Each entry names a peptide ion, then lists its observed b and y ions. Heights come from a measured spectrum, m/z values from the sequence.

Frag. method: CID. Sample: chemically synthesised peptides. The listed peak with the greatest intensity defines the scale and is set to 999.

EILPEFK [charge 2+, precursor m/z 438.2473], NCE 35
147.113	3	y1
243.134	20	b2
260.642	27	y4++
294.181	33	y2
317.184	67	y5++
356.218	10	b3
423.224	31	y3
520.277	999	y4
582.313	10	b5
633.361	63	y5
729.382	2	b6
746.445	1	y6

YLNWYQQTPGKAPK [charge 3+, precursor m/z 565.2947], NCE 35
222.152	1	y4++
244.166	6	y2
277.155	83	b2
299.190	9	y6++
315.203	5	y3
349.713	4	y7++
391.198	36	b3
413.743	6	y8++
443.298	2	y4
477.772	23	y9++
500.319	4	y5
559.304	115	y10++
577.277	10	b4
597.372	42	y6
652.343	155	y11++
690.341	1	b11++
698.420	7	y7
709.365	999	y12++
725.859	2	b12++
740.340	10	b5
765.907	76	y13++
774.386	5	b13++
826.478	5	y8
868.399	3	b6
954.537	1	y9
996.457	3	b7
1097.505	2	b8
1117.600	1	y10

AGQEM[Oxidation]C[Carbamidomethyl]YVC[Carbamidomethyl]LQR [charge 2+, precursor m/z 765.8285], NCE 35
257.124	16	b3
303.178	115	y2
386.167	35	b4
416.262	174	y3
499.731	5	y7++
533.202	54	b5
573.249	17	y8++
576.292	999	y4
637.770	34	y9++
675.361	348	y5
693.233	185	b6
701.799	91	y10++
730.310	44	y11++
838.424	230	y6
856.296	93	b7
955.365	348	b8
998.455	329	y7
1115.396	101	b9
1145.490	236	y8
1228.479	115	b10
1274.533	131	y9
1356.538	149	b11
1402.591	1	y10
1459.613	1	y11